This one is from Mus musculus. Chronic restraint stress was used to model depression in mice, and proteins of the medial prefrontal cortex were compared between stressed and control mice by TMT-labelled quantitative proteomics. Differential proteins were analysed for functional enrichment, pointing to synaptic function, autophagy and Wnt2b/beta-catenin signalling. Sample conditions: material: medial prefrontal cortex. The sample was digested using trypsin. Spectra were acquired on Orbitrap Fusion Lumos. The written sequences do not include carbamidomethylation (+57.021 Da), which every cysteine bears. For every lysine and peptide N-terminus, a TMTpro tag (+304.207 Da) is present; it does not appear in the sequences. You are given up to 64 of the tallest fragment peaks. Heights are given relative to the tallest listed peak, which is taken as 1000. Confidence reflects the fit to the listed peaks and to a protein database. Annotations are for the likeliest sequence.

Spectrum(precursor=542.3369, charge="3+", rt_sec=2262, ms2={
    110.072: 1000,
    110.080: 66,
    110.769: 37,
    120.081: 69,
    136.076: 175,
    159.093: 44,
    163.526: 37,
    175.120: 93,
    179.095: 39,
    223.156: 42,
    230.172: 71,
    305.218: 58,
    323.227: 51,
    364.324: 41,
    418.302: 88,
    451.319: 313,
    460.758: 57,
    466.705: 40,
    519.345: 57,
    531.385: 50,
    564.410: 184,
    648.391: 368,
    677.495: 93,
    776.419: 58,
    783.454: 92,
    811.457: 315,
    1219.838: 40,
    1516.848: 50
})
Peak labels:
110.072 → immonium H
136.076 → immonium Y
305.218 → whole tag
418.302 → b1
451.319 → y1
519.345 → b2
564.410 → y2
648.391 → b3
677.495 → y3
811.457 → b4
Peptide call: ITEYHLLK
How sure: 99%
Could also be: none close
Mods: only the fixed ones; Formula: C64[13C]14H127N13[15N]4O19; Calculated mass: 1623.9845 Da; Precursor mass error: +2.7 ppm; Intensity explained: 73%; Bond coverage: 7 of 7; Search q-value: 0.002; Taxon: Mus musculus; Residues whose order the peaks leave open: none